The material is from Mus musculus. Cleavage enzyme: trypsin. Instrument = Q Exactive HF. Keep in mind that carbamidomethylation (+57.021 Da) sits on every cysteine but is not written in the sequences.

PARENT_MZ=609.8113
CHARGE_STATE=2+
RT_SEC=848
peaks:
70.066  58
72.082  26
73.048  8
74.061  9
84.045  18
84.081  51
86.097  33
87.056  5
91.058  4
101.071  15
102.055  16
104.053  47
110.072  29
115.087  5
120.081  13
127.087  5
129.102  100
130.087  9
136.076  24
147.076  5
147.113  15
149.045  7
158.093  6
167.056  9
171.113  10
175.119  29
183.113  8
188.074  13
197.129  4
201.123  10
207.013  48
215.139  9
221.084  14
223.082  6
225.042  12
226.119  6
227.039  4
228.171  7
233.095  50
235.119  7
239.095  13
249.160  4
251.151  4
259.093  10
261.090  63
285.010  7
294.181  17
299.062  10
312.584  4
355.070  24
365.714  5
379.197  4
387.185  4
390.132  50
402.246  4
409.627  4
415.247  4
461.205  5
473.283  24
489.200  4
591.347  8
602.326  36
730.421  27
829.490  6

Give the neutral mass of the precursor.
Applying (m/z − 1.00728) × 2 yields 1217.608 Da.

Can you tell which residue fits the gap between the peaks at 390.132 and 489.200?
Peak-to-peak difference 99.068; matches valine (V), residue mass 99.068.

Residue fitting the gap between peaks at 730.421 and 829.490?
The separation is 99.069, consistent with valine (V) at residue mass 99.068.

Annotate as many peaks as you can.
  72.082 Imm-V
  84.045 Imm-E-H2O
  84.081 Imm-K-NH3
  86.097 Imm-L/I
  87.056 Imm-N
  102.055 Imm-E
  104.053 Imm-M
  158.093 y1-NH3
  175.119 y1
  233.095 a2
  261.090 b2
  365.714 y6^2+
  390.132 b3
  402.246 y3
  415.247 y7^2+
  461.205 a4
  473.283 y4
  489.200 b4
  602.326 y5
  730.421 y6
  829.490 y7

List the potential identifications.
* MEEVKEANIR (0.99)